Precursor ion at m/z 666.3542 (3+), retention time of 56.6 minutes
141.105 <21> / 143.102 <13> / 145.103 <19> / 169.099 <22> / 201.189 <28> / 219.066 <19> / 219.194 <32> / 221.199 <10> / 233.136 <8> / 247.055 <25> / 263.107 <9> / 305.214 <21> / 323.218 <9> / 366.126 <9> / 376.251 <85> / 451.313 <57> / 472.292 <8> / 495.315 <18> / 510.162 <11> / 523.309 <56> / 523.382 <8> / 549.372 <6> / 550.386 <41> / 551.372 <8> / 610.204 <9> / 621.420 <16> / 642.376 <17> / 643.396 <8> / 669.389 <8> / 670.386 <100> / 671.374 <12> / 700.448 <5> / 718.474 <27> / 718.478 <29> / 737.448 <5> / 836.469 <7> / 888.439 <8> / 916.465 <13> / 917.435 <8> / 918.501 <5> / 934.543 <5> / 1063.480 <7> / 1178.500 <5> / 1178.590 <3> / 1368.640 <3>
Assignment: (itraq8)-AFFPC(mmts)FDTPAVK(itraq8)
Estimated confidence: confident, 99%
Molecular formula: C80[13C]14H141N19[15N]2O22S2 | Calculated mass: 1996.0412 Da | Error: -0.2 ppm | Matched intensity: 54% | Source protein: Aminopeptidase B (RNPEP, Q9H4A4) | Location: 177-188 | Neutral mass: 1996.041 Da
Peak identities:
670.386  b3
376.251  b1
451.313  y1
523.309  b2
550.386  y2
718.478  y4
247.055  internal-PC(mmts)
305.214  intact tag
495.315  a2
621.420  y3
934.543  y6

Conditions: Organism(s): Homo sapiens. Recorded for this sample: strain: Calu-3; material: cells. Cleavage enzyme: trypsin. The mass spectrometer used for acquisition was TripleTOF 5600.